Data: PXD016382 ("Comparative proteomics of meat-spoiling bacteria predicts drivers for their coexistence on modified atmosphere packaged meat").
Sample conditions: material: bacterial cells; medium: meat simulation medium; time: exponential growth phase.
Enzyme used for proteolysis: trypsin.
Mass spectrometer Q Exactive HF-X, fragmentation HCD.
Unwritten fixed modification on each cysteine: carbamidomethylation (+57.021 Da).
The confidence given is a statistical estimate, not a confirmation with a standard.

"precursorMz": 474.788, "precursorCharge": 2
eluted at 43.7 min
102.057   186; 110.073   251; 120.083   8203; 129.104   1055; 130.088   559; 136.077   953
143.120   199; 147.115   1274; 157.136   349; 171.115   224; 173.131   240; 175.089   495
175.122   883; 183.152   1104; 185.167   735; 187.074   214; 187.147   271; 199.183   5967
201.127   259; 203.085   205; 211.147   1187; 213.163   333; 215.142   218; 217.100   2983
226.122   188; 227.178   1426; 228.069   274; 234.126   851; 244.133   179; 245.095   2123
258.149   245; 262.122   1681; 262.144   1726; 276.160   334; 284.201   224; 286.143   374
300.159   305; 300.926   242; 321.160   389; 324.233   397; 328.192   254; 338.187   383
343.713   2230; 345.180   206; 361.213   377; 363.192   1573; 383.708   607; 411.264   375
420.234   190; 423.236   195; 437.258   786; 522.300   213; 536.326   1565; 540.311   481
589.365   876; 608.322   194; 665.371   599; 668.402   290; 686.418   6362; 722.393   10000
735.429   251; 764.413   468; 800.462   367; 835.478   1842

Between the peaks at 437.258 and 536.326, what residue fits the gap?
Here the gap is 99.068, a match for valine (V) with its residue mass of 99.068.

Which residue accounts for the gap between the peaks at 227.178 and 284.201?
Gap: 57.023 | Match: glycine (G) | Residue mass: 57.021

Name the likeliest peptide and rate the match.
LLGEVVYR
Assignment confidence: 0.99

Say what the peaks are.
m/z 722.393: y6
m/z 199.183: a2
m/z 835.478: y7
m/z 536.326: y4
m/z 227.178: b2
m/z 136.077: immonium Y
m/z 175.122: y1
m/z 437.258: y3
m/z 665.371: y5
m/z 321.160: y2-NH3
m/z 338.187: y2
m/z 286.143: int(GEV)
m/z 300.159: int(LGE)
m/z 328.192: int(EVV)
m/z 284.201: b3
m/z 420.234: y3-NH3
m/z 102.057: immonium E

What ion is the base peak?
That's y6 at m/z 722.393, in other words the last 6 residues (GEVVYR), charge 1+.

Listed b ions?
b2 and b3.

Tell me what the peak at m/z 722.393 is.
At m/z 722.393 the ion is y6, which denotes the last 6 residues (GEVVYR), charge 1+.